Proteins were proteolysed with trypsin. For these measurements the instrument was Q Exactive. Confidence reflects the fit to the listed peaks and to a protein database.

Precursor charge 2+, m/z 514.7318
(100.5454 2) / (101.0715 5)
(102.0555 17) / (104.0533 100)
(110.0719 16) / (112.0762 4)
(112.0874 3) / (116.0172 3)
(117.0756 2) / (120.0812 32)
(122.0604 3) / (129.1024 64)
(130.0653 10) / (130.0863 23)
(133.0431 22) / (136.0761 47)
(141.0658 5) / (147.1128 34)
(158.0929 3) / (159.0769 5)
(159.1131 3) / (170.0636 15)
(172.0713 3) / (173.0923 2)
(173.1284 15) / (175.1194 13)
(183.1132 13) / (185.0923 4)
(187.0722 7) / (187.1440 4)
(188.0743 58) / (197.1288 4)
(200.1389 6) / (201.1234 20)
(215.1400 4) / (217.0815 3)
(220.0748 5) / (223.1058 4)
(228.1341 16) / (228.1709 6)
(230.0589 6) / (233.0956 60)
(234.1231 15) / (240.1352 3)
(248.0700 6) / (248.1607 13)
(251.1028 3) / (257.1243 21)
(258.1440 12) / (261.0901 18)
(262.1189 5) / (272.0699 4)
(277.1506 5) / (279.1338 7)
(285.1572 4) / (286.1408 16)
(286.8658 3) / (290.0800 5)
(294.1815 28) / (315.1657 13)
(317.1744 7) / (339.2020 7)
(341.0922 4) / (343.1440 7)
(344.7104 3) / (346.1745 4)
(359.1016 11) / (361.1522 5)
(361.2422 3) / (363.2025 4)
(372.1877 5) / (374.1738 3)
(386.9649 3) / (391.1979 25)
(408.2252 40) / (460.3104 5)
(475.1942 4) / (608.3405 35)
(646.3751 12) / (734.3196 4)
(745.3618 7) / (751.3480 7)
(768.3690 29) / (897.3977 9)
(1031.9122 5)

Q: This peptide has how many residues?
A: 8 residues in total.

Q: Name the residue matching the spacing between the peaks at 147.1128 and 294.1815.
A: The spacing of 147.0687 matches phenylalanine (F), whose residue mass is 147.0684.

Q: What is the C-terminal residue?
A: Lysine, K.

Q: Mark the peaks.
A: y1 at 147.1128, y2 at 294.1815, y3 at 408.2252, y5 at 608.3405, y6 at 768.3690, b2 at 261.0901, y1-H2O at 129.1024, y1-NH3 at 130.0863, y3-NH3 at 391.1979, y6-NH3 at 751.3480, a2 at 233.0956, internal SL-CO at 173.1284, internal SL-H2O at 183.1132, internal LN-CO at 200.1389, internal SL at 201.1234, internal C(cam)S-CO at 220.0748, internal LN at 228.1341, internal C(cam)S-H2O at 230.0589, internal NF-CO at 234.1231, internal C(cam)S at 248.0700, internal NF at 262.1189, internal EC(cam)-H2O at 272.0699, internal EC(cam) at 290.0800, internal SLN at 315.1657, internal C(cam)SL-H2O at 343.1440, internal C(cam)SL at 361.1522, internal C(cam)SLN at 475.1942, Imm-E at 102.0555, Imm-M at 104.0533, Imm-F at 120.0812, Imm-C(cam) at 133.0431

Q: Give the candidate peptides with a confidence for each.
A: {"MEC(cam)SLNFK": "almost certain, 99%"}

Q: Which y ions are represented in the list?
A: y1, y2, y3, y5 and y6.

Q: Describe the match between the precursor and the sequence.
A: Since the calculated m/z is 514.7306, the error works out to +2.3 ppm.